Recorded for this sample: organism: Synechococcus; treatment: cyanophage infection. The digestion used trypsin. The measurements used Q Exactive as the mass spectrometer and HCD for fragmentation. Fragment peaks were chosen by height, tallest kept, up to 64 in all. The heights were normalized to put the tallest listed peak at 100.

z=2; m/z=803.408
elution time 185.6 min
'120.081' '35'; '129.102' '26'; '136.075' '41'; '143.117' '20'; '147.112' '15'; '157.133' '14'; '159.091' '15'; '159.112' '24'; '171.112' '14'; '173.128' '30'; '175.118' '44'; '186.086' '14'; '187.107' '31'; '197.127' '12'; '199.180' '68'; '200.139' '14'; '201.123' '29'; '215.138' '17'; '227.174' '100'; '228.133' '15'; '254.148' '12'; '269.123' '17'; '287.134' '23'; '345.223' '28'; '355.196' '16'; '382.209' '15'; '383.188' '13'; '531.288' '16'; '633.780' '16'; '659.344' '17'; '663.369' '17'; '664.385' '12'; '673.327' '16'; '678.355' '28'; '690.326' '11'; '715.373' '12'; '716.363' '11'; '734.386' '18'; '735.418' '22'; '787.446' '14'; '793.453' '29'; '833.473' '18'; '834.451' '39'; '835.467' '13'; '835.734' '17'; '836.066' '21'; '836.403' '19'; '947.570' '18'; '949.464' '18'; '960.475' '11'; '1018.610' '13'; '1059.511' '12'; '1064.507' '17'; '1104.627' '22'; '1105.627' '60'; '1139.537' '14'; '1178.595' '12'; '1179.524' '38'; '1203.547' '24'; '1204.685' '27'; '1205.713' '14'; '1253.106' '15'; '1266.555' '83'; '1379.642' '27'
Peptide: ILISN(deam)DDGVFADGIR (firm)
Modified residues: deamidation on N5 | Molecular formula: C70H112N18O25 | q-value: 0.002 | Neutral mass: 1604.801 Da | Order not shown by the fragments: G8-V9, A11-D12, G13-I14
What each peak is: 120.081 imm. F | 175.118 y1 | 199.180 a2 | 227.174 b2 | 345.223 y3 | 531.288 y5 | 633.780 y12 2+ | 678.355 y6 | 690.326 y13 2+ | 834.451 y8 | 949.464 y9 | 1064.507 y10 | 1179.524 y11 | 1266.555 y12 | 1379.642 y13